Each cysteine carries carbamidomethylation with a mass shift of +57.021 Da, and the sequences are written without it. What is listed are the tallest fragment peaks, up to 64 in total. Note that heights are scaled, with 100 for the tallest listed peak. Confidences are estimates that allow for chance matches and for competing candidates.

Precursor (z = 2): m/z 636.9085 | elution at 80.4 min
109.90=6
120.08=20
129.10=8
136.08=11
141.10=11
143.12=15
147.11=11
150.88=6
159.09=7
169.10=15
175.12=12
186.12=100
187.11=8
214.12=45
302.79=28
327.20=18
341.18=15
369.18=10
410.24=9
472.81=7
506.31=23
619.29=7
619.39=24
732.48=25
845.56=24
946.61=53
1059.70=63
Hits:
1. NVLTLLLFIAR (confidence 99%)
PTMs: none | Molecular formula: C61H105N15O14 | Monoisotopic mass: 1271.7965 Da | Precursor mass error: +4.6 ppm | Matched intensity: 72% | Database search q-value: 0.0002 | Measured neutral mass: 1271.802 Da | Stretches of unproven order: N1-V2, F8-A10
Explained peaks: imm(F) at 120.08, y1 at 175.12, a2 at 186.12, b2 at 214.12, b3 at 327.20, b4-H2O at 410.24, y4 at 506.31, y5 at 619.39, y6 at 732.48, y7 at 845.56, y8 at 946.61, y9 at 1059.70

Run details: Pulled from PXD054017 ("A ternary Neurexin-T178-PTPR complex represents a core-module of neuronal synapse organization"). Organisms in this study: Mus musculus and Rattus norvegicus. enzyme=trypsin. The technique used to fragment the peptides was HCD.